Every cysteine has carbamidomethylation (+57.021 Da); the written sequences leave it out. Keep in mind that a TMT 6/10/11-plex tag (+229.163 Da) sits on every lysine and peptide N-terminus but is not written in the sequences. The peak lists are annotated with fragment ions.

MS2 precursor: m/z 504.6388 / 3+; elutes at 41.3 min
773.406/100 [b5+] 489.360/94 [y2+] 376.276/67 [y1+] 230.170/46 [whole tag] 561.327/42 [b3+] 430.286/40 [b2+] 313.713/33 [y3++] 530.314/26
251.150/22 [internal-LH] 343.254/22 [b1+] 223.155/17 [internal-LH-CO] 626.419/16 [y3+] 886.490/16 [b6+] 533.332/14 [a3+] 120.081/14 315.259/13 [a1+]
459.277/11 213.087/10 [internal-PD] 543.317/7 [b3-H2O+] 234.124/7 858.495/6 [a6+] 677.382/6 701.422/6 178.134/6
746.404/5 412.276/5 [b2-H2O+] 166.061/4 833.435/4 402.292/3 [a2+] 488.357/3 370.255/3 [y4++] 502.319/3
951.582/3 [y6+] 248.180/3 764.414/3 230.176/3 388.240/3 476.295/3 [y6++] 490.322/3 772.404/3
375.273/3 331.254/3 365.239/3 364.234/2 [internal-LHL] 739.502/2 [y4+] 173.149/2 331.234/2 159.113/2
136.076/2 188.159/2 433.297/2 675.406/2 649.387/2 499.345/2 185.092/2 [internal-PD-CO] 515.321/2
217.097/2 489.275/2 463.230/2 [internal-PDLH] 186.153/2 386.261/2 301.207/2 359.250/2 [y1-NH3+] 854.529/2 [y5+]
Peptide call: ISMPDLHLK [99%]
Molecular formula: C63[13C]8H120N14[15N]2O17S
Calculated monoisotopic mass: 1510.8947 Da
Precursor error: -0.1 ppm
Explained intensity: 80%
Backbone bonds with an ion: 8 of 8
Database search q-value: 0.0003
Neutral mass: 1510.895 Da
Residues the ladder does not order: none

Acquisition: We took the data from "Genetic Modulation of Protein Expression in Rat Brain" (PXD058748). Origin (species): Rattus norvegicus. Recorded for this sample: material: whole brain. Proteins were proteolysed with trypsin. Peptides were fragmented with HCD and the spectra were recorded on Orbitrap Fusion.